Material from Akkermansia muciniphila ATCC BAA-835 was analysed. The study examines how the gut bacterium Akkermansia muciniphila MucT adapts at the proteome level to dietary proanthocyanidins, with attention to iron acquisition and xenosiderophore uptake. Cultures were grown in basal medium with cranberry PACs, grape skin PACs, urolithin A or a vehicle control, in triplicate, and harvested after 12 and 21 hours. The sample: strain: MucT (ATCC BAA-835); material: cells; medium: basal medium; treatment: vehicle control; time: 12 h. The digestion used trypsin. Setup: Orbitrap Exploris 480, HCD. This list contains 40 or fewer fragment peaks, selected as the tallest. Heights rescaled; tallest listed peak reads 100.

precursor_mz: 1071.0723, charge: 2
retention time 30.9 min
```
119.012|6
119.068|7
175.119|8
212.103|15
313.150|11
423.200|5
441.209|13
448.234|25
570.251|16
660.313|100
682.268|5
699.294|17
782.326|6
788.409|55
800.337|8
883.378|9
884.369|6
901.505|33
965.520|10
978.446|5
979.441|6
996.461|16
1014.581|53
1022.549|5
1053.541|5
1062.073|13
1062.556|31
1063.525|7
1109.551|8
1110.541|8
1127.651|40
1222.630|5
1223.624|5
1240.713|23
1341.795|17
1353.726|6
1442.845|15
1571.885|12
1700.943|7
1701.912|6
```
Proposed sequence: PNTQEETTLILLKPDC(pam)VR
Confidence in the match: more likely than not
Fragment ions: y1 = 175.119 | y3 = 448.234 | y5 = 660.313 | y6 = 788.409 | y8 = 1014.581 | y9 = 1127.651 | y11 = 1341.795 | y12 = 1442.845 | y13 = 1571.885 | y16^2 = 965.520 | y17^2 = 1022.549 | b2 = 212.103 | b3 = 313.150 | b4 = 441.209 | b5 = 570.251 | b6 = 699.294 | b7 = 800.337 | b12 = 1353.726 | b4-H2O = 423.200 | b6-NH3 = 682.268 | b7-H2O = 782.326 | b8-H2O = 883.378 | b8-NH3 = 884.369 | b9-H2O = 996.461 | b10-H2O = 1109.551 | b10-NH3 = 1110.541 | b11-H2O = 1222.630 | b11-NH3 = 1223.624 | parent-NH3^2 = 1062.556